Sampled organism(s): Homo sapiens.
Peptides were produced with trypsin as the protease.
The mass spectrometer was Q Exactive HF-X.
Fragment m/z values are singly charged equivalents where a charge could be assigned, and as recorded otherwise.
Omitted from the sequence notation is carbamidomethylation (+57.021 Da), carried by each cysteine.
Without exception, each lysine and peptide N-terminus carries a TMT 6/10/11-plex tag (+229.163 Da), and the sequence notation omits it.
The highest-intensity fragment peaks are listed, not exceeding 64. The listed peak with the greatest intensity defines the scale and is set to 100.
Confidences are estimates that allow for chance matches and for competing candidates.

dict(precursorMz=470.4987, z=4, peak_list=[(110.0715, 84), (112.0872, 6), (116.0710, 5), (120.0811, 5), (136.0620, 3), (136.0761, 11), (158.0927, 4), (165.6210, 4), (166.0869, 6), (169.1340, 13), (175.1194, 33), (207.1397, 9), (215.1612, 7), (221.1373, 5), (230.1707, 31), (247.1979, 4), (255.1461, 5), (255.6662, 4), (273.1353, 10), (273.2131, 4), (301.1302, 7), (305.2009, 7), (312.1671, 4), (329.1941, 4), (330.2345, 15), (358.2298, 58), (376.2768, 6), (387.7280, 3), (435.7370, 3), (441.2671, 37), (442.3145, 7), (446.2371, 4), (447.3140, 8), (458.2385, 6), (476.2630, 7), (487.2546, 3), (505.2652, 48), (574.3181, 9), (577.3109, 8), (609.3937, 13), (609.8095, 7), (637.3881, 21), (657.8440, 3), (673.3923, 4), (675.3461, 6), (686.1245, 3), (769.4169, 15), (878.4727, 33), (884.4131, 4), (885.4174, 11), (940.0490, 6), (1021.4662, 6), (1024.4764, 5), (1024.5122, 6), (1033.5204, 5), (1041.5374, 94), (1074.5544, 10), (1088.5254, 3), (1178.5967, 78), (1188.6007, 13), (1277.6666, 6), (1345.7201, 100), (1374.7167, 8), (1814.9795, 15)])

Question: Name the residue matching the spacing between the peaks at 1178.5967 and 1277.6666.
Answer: The two peaks differ by 99.0699; this matches valine (V), residue mass 99.0684.

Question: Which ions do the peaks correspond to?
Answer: 175.1194 = y1 +R, 878.4727 = y5, 1041.5374 = y6 +Y, 1178.5967 = y7 +H, 1277.6666 = y8 +V, 1374.7167 = y9 +P, 358.2298 = b1 +Q, 505.2652 = b2 +M(+15.99), 158.0927 = y1-NH3, 1024.5122 = y6-NH3, 441.2671 = b2-CH4SO, 487.2546 = b2-H2O, 637.3881 = b4-CH4SO, 330.2345 = a1, 574.3181 = a3, 273.1353 = int. HY-CO, 301.1302 = int. HY, 110.0715 = immonium H, 112.0872 = immonium R-NH3, 136.0761 = immonium Y, 230.1707 = intact tag

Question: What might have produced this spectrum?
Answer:
1. QM(+15.99)PVHYGCKER (high, 99%)